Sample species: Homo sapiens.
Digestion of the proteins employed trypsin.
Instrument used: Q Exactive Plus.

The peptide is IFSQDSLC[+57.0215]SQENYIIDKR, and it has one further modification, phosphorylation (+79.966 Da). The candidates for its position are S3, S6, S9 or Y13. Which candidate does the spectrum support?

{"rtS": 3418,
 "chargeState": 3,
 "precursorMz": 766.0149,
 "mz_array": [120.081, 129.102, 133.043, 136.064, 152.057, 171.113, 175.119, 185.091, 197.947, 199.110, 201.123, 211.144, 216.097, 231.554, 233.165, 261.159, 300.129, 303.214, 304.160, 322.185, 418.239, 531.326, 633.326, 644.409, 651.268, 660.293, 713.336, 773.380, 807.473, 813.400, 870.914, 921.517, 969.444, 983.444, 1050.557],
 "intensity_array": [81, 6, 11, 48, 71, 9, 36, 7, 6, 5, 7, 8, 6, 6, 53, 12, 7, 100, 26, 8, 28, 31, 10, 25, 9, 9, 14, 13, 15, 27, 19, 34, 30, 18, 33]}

S3, not S6, is consistent with y13++ at 813.400 and y14++ at 870.914. A fit to y11++ at 713.336, y13++ at 813.400 and y14++ at 870.914 is obtained with S3 and not with S9. S3 accounts for y13++ at 813.400, y7 at 921.517 and y8 at 1050.557, which Y13 cannot do. The answer is S3, corresponding to IFS[+79.9663]QDSLC[+57.0215]SQENYIIDKR.

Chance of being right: 98%
Fragment annotation:
imm F: 120.081
imm C(cam): 133.043
y1: 175.119
int. SL: 201.123
int. SQ: 216.097
a2: 233.165
b2: 261.159
y2: 303.214
y3: 418.239
y4: 531.326
y10++: 633.326
y5: 644.409
b6-H3PO4: 660.293
y11++: 713.336
b7-H3PO4: 773.380
y6: 807.473
y13++: 813.400
y14++: 870.914
y7: 921.517
y8: 1050.557